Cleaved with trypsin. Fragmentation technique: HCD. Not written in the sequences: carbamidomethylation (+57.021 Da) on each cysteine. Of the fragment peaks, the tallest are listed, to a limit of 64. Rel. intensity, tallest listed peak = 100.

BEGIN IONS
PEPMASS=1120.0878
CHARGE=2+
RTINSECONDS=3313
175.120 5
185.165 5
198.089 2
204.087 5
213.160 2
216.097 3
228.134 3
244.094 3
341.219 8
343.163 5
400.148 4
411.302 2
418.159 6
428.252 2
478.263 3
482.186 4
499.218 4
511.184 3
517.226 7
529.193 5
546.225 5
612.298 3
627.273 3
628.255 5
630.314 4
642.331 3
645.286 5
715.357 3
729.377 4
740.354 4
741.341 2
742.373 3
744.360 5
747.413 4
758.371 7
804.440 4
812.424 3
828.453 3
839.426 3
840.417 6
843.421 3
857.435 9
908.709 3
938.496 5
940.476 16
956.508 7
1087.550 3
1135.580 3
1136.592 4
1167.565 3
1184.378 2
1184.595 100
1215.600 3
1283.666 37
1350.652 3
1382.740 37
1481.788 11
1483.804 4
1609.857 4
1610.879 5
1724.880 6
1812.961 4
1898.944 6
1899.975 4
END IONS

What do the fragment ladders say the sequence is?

Charge 2+ and m/z 1120.0878 put the neutral mass of the precursor at 2238.161 Da.

y ions read from the C-terminal end; the starting point is water plus a proton (19.018):
y1 175.120: +156.102 = R
y? 478.263: +303.143 = a gap consistent with M(+15.99) + R
y? 742.373: +264.110 = a gap consistent with T + Y
y? 843.421: +101.048 = T
y? 940.476: +97.055 = P
y? 1087.550: +147.074 = F
y? 1184.595: +97.045 = P
y? 1283.666: +99.071 = V
y? 1382.740: +99.074 = V
y? 1609.857: +227.117 = a gap consistent with L/I + N, or Q + V
y? 1724.880: +115.023 = D
y? 1898.944: +174.064 = tentatively S + S
The gap from the last y ion to the whole peptide (MH+) is 340.22, which corresponds to a gap, not read here

b series, read from the N-terminus, beginning at a proton (1.007):
b2 213.160: +212.153 = a gap consistent with L/I + V
b3 341.219: +128.059 = Q
b4 428.252: +87.033 = S
b6 630.314: +202.062 = a gap consistent with A + M, or D + S
b7 758.371: +128.057 = Q
b8 857.435: +99.064 = V
b9 956.508: +99.073 = V

The complement of y 1724.880 lies 87.04 from b 428.252: S

Combined: [212.153 Da]QSSDQVVVPFPT[264.110 Da][303.143 Da]R. These steps give only the mass of each gap.

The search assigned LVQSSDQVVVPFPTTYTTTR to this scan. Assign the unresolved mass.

The gap of 212.153 is LV, calculated 212.152.
The gap of 264.110 is TY, calculated 264.111.
The gap of 303.143 is TTT, calculated 303.143.
The peptide's calculated mass is 2238.153 Da.

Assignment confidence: 0.99
Annotation:
| m/z | ion |
|---|---|
| 175.12 | y1 |
| 185.17 | a2 |
| 198.09 | int. QS-H2O |
| 213.16 | b2 |
| 216.10 | int. QS |
| 228.13 | int. VQ |
| 244.09 | int. DQ |
| 341.22 | b3 |
| 343.16 | int. DQV |
| 418.16 | int. QSSD |
| 428.25 | b4 |
| 478.26 | y4 |
| 612.30 | b6-H2O |
| 630.31 | b6 |
| 642.33 | y11++ |
| 740.35 | b7-H2O |
| 741.34 | b7-NH3 |
| 742.37 | y6 |
| 758.37 | b7 |
| 839.43 | b8-H2O |
| 840.42 | b8-NH3 |
| 843.42 | y7 |
| 857.44 | b8 |
| 938.50 | b9-H2O |
| 940.48 | y8 |
| 956.51 | b9 |
| 1087.55 | y9 |
| 1167.57 | y10-NH3 |
| 1184.60 | y10 |
| 1283.67 | y11 |
| 1382.74 | y12 |
| 1481.79 | y13 |
| 1609.86 | y14 |
| 1724.88 | y15 |
| 1898.94 | y17 |